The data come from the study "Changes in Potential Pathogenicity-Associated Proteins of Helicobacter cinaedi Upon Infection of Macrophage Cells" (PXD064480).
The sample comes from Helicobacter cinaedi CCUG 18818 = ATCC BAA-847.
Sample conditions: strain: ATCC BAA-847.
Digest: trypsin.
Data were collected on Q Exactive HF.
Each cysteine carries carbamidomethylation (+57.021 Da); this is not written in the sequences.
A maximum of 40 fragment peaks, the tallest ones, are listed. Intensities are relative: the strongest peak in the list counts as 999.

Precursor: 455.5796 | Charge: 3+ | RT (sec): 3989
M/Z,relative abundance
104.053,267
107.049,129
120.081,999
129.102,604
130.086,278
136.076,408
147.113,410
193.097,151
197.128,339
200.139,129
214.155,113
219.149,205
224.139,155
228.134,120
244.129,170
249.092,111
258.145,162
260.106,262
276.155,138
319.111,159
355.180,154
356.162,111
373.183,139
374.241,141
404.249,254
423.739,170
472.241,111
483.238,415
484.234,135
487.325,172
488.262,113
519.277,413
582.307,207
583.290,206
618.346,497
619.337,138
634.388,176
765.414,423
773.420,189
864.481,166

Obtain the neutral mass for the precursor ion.
(m/z − 1.00728) × 3 = 1363.717 Da.

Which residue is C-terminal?
K = lysine.

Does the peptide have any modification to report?
No, there is none to report.

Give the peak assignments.
ion	m/z
imm(M)	104.053
imm(F)	120.081
y1-H2O	129.102
y1-NH3	130.086
y1	147.113
internal-QV-CO	200.139
a2	214.155
b2-H2O	224.139
internal-QV	228.134
internal-DK	244.129
y2-H2O	258.145
internal-MQ	260.106
y2	276.155
b3-H2O	355.180
b3-NH3	356.162
y3	404.249
y7-H2O(2+)	423.739
internal-VDKE	472.241
b4-H2O	483.238
y8-NH3(2+)	488.262
y4	519.277
b5-H2O	582.307
b5-NH3	583.290
y5	618.346
y6	765.414
y7	864.481

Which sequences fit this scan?
* QLMQVFVDKEK (0.99)

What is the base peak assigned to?
The signal at m/z 120.081 corresponds to imm(F), namely the immonium ion of phenylalanine.

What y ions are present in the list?
y1, y2, y3, y4, y5, y6 and y7.

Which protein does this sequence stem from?
Na(+)/H(+) antiporter NhaA (nhaA, A0AAI8QGG9), residues 264 to 274.

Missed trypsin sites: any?
1: after K9.